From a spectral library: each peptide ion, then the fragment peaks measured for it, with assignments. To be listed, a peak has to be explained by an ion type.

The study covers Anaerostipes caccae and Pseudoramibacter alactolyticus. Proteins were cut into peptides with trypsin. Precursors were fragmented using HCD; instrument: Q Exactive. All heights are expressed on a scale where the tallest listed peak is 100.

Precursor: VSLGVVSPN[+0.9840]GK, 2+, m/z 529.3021
84.081 33 imm(K-NH3)
86.097 100 imm(L/I)
129.103 52 y1-H2O
130.086 11 y1-NH3
147.113 25 y1
159.112 15 a2
187.108 19 b2
204.134 11 y2
258.145 6 int. SLG
282.182 9 b3-H2O
357.212 9 b4
416.214 19 y4
503.247 19 y5
602.317 22 y6
758.402 29 y8
871.484 8 y9
Assignment confidence: probable

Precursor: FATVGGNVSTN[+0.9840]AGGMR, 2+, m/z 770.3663
120.081 59 imm(F)
173.128 21 int. TV-CO
175.119 17 y1
191.118 22 a2
201.123 17 int. TV
219.112 29 b2
302.149 43 b3-H2O
320.158 30 b3
491.239 70 y5
606.266 18 y6
794.335 39 y8
1121.495 100 y12
1220.565 28 y13
Assignment confidence: secure

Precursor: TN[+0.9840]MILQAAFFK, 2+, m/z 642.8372
104.053 39 imm(M)
120.081 39 imm(F)
129.102 22 y1-H2O
147.113 20 y1
217.082 100 b2
219.079 17 int. N[+0.9840]M-CO
247.075 19 int. N[+0.9840]M
294.181 35 y2
320.126 26 a3
330.112 15 b3-H2O
348.122 49 b3
384.224 13 int. LQAA
441.249 30 y3
512.287 28 y4
583.322 41 y5
694.356 22 y6-NH3
711.382 39 y6
824.466 100 y7
937.551 58 y8
Assignment confidence: secure

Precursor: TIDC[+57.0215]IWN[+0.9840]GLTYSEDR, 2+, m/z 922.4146
136.076 15 imm(Y)
171.113 6 int. GL
175.119 16 y1
187.144 50 a2
215.139 37 b2
276.065 23 int. DC[+57.0215]
330.166 21 b3
389.149 13 int. IDC[+57.0215]
490.194 19 b4
506.227 12 y4
770.338 27 y6
883.416 16 y7
940.435 50 y8
1055.451 58 y9
1241.555 100 y10
1354.634 15 y11
1355.632 16 y11 isotope
1629.689 26 y13
Assignment confidence: secure

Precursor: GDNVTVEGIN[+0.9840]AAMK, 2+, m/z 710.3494
104.053 14 imm(M)
129.102 44 y1-H2O
130.086 15 y1-NH3
147.113 32 y1
173.056 17 b2
173.128 12 int. VT-CO
201.124 16 int. VT
258.108 13 int. N[+0.9840]AA
259.105 14 a3
278.156 17 y2
287.099 97 b3
349.190 40 y3
358.172 37 a4
386.163 31 b4
420.227 81 y4
469.204 23 b5-H2O
470.190 17 b5-NH3
487.210 20 b5
535.256 82 y5
705.359 67 y7
816.384 21 y8-H2O
834.404 72 y8
933.466 41 y9
1034.513 100 y10
Assignment confidence: probable